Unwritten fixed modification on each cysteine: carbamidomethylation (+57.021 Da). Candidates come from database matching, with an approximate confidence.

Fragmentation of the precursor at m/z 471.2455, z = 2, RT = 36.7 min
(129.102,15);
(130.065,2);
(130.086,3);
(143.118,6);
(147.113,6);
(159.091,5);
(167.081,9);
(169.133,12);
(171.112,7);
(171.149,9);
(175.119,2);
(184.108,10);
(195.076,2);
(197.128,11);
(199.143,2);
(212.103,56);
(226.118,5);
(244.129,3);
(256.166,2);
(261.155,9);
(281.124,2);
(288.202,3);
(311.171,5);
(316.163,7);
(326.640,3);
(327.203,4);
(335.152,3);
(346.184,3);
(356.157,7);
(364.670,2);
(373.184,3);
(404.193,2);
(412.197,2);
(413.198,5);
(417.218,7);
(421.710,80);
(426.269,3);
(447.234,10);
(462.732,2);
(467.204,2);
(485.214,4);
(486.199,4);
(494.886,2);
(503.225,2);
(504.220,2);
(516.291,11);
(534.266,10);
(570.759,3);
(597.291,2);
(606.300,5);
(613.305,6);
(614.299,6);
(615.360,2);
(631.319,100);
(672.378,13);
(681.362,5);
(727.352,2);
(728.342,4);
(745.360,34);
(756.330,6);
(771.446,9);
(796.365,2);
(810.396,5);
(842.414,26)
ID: VPNPSWNK (confidence 0.99)
Modifications: none
Molecular formula: C43H64N12O12
Monoisotopic mass: 940.4767 Da
Explained intensity: 72%
Backbone bonds with an ion: 7 of 7
Neutral mass: 940.476 Da
Peak assignments: 129.102: y_1-18, 130.086: y_1-17, 147.113: y_1, 159.091: imm(W), 169.133: a_2, 184.108: int. PN-28, 197.128: b_2, 212.103: int. PN, 244.129: y_2-17, 261.155: y_2, 311.171: b_3, 316.163: y_5^2, 364.670: y_6-17^2, 373.184: y_6^2, 413.198: y_7-17^2, 421.710: y_7^2, 447.234: y_3, 462.732: parent-17^2, 485.214: int. NPSW, 534.266: y_4, 613.305: y_5-18, 631.319: y_5, 727.352: y_6-18, 728.342: y_6-17, 745.360: y_6, 842.414: y_7

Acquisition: Sample: Homo sapiens. Fragmentation type: HCD.